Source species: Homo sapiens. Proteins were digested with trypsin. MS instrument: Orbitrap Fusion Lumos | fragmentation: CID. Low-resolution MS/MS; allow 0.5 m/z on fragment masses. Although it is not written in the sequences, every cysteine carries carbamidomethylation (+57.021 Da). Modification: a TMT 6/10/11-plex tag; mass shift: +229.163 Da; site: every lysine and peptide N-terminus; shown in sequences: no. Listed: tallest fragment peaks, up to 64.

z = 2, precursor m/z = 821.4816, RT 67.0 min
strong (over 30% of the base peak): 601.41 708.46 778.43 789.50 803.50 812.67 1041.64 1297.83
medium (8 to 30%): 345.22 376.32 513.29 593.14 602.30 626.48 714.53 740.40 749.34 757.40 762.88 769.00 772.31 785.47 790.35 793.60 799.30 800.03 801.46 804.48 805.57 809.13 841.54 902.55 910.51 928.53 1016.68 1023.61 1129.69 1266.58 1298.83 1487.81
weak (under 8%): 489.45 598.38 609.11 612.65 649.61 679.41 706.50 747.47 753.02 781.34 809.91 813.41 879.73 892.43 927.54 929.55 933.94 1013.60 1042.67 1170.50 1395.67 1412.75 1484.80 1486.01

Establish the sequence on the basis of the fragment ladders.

A precursor at m/z 821.4816 with charge 2+ means a neutral mass of 1640.949 Da.

y ions in order from the C-terminus, measured from water plus a proton (19.018):
y1 376.32: +357.30 = K(+229.16)
y3 601.41: +225.09 = a gap that may be P + Q (this step gives no order)
y4 714.53: +113.12 = L/I
y5 801.46: +86.93 = S
y6 902.55: +101.09 = T
y7 1016.68: +114.13 = N
y8 1129.69: +113.01 = L/I
y10 1297.83: +168.14 = a gap that may be A + P (this step gives no order)
Delta (MH+ - last y): 344.13 = D with the terminal +229.16

b ladder, starting at 1.007 for a proton, read from the N-terminus:
b1 345.22: +344.21 = D with the terminal +229.16
b3 513.29: +168.07 = a gap that may be A + P (this step gives no order)
b4 626.48: +113.19 = L/I
b5 740.40: +113.92 = N
b6 841.54: +101.14 = T
b7 928.53: +86.99 = S
b8 1041.64: +113.11 = L/I
b10 1266.58: +224.94 = a gap that may be P + Q (this step gives no order)
Step from the final b ion to the whole peptide (MH+ - H2O): 357.37 = K(+229.16)

Result: D<168.07>LNTSL<224.94>K, incomplete where a mass is shown. I and L are not distinguished.

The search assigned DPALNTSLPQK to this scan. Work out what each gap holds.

PA weighs 168.090, for the gap of 168.07.
PQ weighs 225.111, for the gap of 224.94.
Calculated mass 1640.950 Da; observed 1640.949 Da.

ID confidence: 99%
Peak labels:
y1 376.32
y3 601.41
y4 714.53
y5 801.46
y6 902.55
y7 1016.68
y8 1129.69
y10 1297.83
y10^2+ 649.61
b1 345.22
b3 513.29
b4 626.48
b5 740.40
b6 841.54
b7 928.53
b8 1041.64
b10 1266.58
b7-18 910.51
b8-18 1023.61
a4 598.38
a8 1013.60
parent-18^2+ 812.67
y3 isotope 602.30
b7 isotope 929.55
b8 isotope 1042.67
y10 isotope 1298.83